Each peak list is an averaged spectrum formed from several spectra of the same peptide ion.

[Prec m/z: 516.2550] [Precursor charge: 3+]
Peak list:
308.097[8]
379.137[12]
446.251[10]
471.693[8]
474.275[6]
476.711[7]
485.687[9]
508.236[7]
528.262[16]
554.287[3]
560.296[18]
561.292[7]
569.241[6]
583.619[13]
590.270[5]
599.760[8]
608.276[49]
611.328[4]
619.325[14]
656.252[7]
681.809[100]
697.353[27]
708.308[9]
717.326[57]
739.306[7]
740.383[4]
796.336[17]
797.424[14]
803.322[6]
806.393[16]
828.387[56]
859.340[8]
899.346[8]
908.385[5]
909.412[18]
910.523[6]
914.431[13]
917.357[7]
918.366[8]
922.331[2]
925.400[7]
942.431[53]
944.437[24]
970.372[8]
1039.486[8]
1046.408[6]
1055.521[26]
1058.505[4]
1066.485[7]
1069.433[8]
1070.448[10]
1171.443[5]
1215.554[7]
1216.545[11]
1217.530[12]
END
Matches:
1) IAFC[Carbamidomethyl]LNMHNEAVK (prob. 0.99)
Intensity explained: 57%; Bond coverage: 9 of 12
Ion assignments: {"y11 2+": 681.809, "y12 2+": 717.326, "y7": 828.387, "y8": 942.431, "y10 2+": 608.276, "y6": 697.353, "y9": 1055.521, "y5": 560.296, "y9 2+": 528.262, "int. AFC[Carbamidomethyl]": 379.137, "y4": 446.251, "y10-NH3 2+": 599.760, "int. FC[Carbamidomethyl]": 308.097, "y10": 1215.554, "y8-NH3": 925.400, "y5 isotope": 561.292}

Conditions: The origin of the sample is Zea mays. Fragmentation by CID.